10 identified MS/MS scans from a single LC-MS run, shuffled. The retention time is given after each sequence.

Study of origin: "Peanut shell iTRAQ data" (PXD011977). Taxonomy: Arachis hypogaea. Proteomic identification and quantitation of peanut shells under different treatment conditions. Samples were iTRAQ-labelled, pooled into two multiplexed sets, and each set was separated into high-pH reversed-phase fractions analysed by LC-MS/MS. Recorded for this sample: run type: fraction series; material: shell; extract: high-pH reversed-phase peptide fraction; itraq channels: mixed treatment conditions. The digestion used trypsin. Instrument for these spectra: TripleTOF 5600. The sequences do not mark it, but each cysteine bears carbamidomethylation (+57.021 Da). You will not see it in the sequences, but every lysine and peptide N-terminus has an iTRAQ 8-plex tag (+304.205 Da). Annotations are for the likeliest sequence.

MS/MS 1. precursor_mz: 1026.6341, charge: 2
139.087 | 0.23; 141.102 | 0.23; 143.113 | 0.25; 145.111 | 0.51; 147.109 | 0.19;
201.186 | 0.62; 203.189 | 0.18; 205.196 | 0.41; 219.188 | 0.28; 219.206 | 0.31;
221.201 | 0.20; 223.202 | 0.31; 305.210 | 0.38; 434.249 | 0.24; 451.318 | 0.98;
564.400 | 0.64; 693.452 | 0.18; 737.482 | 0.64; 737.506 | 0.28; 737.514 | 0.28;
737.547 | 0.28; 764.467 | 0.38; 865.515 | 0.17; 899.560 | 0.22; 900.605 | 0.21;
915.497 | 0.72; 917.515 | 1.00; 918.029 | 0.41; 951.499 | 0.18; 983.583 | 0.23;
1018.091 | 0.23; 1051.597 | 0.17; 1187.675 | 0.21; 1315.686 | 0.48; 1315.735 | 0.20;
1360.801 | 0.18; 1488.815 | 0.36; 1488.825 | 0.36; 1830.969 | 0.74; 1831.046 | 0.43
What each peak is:
451.318 y1
564.400 y2
305.210 whole tag
764.467 y4
1488.825 b7
737.514 b1
1018.091 prec-NH3(2+)
1315.735 y8
693.452 y3
865.515 y5
1051.597 y6
Sequences that fit:
1. KYTWTAEIK: 99%
Retention time: 17.0 min

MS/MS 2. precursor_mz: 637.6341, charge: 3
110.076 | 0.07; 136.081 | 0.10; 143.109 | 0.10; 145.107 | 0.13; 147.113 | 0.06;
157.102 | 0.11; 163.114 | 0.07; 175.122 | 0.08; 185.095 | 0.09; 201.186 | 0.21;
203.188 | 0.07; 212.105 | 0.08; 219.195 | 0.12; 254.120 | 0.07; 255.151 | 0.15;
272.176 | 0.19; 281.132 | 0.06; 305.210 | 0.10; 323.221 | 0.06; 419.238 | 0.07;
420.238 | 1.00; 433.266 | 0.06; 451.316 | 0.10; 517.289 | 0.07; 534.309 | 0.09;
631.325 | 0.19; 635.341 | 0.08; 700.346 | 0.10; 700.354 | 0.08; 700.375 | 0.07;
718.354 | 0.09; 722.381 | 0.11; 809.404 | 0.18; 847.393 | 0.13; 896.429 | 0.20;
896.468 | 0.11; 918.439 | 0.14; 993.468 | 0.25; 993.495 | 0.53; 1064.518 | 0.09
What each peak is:
420.238 b1
993.495 y9
896.429 y8
272.176 y2
631.325 b3
809.404 y7
918.439 b6
847.393 b5
722.381 y6
305.210 whole tag
1064.518 y10
534.309 y4
718.354 b4
635.341 y5
700.354 b4-H2O
175.122 y1
517.289 b2
Sequences that fit:
1. DPNSEAPSSSTYVPR: 99%
Retention time: 8.5 min

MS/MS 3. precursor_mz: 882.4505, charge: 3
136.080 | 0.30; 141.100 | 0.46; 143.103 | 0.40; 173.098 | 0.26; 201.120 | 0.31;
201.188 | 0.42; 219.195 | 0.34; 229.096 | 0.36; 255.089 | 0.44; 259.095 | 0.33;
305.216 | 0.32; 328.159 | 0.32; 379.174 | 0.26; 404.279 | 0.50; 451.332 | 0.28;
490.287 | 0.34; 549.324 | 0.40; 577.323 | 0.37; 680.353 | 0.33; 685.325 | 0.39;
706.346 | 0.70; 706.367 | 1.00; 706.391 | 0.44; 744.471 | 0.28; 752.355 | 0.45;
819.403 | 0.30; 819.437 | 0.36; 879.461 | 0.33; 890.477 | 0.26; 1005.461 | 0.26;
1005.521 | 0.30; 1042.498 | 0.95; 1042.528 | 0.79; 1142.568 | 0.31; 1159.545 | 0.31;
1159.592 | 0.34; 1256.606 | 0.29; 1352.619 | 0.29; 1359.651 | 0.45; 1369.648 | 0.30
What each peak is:
706.367 b4
1042.528 y9
549.324 y5
685.325 y12(2+)
577.323 b3
819.437 b5
490.287 b2
1159.592 b9-H2O
680.353 y6
879.461 y8
328.159 internal VNN
1005.521 b7
1369.648 y12
1352.619 y12-NH3
890.477 b6
Sequences that fit:
1. NASEIADATVNNVYQAMGFLGR: 99%
Retention time: 57.2 min

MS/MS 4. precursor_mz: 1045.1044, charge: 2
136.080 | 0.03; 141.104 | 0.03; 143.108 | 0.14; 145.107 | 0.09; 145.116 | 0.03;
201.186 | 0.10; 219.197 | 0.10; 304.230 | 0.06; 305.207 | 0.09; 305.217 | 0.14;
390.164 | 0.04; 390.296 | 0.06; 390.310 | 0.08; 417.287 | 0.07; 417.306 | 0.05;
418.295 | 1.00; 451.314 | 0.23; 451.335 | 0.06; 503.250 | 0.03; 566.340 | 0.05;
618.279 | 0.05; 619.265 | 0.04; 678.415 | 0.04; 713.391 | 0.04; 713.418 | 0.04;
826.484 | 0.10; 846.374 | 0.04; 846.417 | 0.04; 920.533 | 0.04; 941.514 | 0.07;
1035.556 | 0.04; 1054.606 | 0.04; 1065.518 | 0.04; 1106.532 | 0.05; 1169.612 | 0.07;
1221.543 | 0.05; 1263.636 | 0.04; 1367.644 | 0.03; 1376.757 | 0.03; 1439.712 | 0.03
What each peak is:
418.295 b1
451.314 y1
826.484 y4
1169.612 y7
941.514 y5
390.296 a1
566.340 y2
678.415 b3
1035.556 b6
713.418 y3
1054.606 y6
390.164 internal PYE
920.533 b5
503.250 internal PYEI
1376.757 b9
Sequences that fit:
1. IPYEIDIDLFDK: 99%
Retention time: 51.1 min

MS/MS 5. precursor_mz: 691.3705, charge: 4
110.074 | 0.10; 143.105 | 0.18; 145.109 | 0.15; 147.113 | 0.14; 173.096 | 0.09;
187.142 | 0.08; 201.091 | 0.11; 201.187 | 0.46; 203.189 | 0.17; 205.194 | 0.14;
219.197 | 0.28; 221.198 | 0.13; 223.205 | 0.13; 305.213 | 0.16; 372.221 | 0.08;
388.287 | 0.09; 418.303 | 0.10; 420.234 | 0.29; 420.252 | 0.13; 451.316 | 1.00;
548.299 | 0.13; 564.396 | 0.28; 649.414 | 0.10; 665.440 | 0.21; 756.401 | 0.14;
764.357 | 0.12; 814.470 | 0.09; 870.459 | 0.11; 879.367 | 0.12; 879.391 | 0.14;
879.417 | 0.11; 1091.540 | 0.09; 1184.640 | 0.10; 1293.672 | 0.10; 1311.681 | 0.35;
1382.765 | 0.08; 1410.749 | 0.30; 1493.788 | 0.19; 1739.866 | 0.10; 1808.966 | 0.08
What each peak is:
451.316 y1
1311.681 b6
1410.749 b7
420.234 b1
564.396 y2
665.440 y3
1493.788 b8-H2O
756.401 b8(2+)
879.391 b5
548.299 b2
764.357 b4
870.459 b10(2+)
1293.672 b6-H2O
1091.540 b15-NH3(2+)
1382.765 a7
Sequences that fit:
1. DQTDDKVTVESAEATLK: 99%
Retention time: 18.0 min

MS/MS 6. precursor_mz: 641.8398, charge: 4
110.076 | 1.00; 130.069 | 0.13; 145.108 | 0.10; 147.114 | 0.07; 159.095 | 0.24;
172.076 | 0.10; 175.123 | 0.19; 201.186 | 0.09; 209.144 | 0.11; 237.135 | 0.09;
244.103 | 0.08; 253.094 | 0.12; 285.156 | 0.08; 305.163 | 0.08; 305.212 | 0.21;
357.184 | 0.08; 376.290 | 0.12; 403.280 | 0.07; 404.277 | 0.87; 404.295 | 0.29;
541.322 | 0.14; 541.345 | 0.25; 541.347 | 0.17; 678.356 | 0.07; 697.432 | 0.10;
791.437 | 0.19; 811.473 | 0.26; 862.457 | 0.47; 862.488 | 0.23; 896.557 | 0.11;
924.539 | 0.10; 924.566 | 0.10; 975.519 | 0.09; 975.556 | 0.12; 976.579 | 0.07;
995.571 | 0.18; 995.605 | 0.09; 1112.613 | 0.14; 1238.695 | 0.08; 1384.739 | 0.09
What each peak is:
404.277 b1
811.473 b5
541.345 b2
862.488 y7
305.212 whole tag
791.437 y6
1112.613 y9
376.290 a1
975.556 y8
896.557 a6
924.566 b6
697.432 b4
995.605 b7
285.156 internal GNL
305.163 y2-NH3
1238.695 b9
678.356 y5
Sequences that fit:
1. VHVGNLAWGVDHLALENLFR: 99%
Retention time: 48.8 min

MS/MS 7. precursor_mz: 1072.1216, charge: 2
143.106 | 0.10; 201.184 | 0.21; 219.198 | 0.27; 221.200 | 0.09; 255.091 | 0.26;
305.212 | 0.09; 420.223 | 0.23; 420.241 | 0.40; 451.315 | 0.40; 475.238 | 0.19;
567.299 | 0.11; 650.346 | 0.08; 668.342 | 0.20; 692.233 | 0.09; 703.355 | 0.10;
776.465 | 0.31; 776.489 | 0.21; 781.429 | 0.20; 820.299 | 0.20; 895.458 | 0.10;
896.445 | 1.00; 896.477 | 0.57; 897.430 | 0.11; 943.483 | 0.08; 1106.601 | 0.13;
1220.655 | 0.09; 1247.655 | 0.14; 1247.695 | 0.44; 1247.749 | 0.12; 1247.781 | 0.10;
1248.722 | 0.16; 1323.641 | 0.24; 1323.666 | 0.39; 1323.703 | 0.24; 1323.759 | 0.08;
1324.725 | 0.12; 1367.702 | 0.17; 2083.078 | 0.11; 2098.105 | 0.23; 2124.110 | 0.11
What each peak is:
896.477 b5
451.315 y1
420.241 b1
776.489 y4
781.429 b4
1367.702 b9
1106.601 b7
1247.749 y8
567.299 b2
305.212 whole tag
1220.655 b8
650.346 b3-H2O
Sequences that fit:
1. DFTLDPINFPLDK: 99%
Retention time: 43.6 min

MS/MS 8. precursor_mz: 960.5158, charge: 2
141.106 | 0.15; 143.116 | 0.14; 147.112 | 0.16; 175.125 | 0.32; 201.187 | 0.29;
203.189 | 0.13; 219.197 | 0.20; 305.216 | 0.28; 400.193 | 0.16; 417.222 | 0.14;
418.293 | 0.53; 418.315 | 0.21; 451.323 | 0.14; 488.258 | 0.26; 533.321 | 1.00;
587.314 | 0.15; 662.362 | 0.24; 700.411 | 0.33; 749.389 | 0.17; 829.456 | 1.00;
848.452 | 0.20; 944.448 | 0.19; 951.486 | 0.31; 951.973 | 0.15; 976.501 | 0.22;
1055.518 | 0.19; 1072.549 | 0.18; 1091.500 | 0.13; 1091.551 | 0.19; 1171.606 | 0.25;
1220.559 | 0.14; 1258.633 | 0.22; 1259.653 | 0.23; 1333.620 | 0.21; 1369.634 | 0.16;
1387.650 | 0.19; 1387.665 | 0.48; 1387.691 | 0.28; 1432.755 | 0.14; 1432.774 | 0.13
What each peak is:
829.456 y7
533.321 b2
418.293 b1
700.411 y6
951.486 prec-H2O(2+)
1387.691 y12
488.258 y4
1171.606 y10
662.362 b3
1258.633 y11
848.452 b5
1091.551 b7
1055.518 y9-NH3
1072.549 y9
749.389 b4
400.193 y3-NH3
951.973 prec-NH3(2+)
1432.755 b10
417.222 y3
Sequences that fit:
1. LDESVQDEIVANQR: 99%
Retention time: 20.9 min

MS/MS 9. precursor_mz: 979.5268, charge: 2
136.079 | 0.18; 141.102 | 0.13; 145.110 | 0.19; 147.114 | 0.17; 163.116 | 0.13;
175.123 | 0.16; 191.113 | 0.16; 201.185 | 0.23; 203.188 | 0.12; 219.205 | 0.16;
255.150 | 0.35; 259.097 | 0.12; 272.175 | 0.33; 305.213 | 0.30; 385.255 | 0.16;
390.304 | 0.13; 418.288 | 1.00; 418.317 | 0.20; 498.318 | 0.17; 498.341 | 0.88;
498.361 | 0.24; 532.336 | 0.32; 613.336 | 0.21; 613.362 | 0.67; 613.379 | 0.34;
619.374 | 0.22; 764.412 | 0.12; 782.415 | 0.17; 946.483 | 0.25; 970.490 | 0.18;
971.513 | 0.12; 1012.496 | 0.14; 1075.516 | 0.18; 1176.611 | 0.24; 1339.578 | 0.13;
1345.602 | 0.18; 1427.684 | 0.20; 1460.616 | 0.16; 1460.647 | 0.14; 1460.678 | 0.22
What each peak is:
498.341 y4
613.362 y5
255.150 y2-NH3
272.175 y2
532.336 b2
305.213 whole tag
946.483 y8
1176.611 y10
1460.678 b10
619.374 b3
970.490 prec-H2O(2+)
782.415 y7-NH3
385.255 y3
390.304 a1
764.412 b4-H2O
Sequences that fit:
1. INSYTEFADDILPR: 99%
Retention time: 44.3 min

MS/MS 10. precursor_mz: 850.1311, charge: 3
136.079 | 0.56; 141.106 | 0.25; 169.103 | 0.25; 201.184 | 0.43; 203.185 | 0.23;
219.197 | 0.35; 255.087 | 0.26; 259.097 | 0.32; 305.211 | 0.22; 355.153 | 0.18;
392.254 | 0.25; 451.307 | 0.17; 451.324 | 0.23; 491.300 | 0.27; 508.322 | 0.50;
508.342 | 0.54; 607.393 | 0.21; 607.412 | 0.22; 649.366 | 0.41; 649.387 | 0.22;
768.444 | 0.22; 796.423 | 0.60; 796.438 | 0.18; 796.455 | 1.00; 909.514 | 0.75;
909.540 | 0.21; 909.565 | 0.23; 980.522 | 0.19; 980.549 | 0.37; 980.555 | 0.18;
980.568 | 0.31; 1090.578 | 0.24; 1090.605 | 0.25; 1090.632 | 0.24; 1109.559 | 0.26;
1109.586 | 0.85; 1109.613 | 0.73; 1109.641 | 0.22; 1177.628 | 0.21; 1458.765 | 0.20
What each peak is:
796.455 b5
1109.613 b8
508.342 y2
980.568 b7
1090.605 y8
451.324 y1
649.387 b4
607.412 y3
305.211 whole tag
1177.628 y9
909.540 b6
1458.765 b11
Sequences that fit:
1. SVTGFLAEVYSPAADEVGK: 99%
Retention time: 43.5 min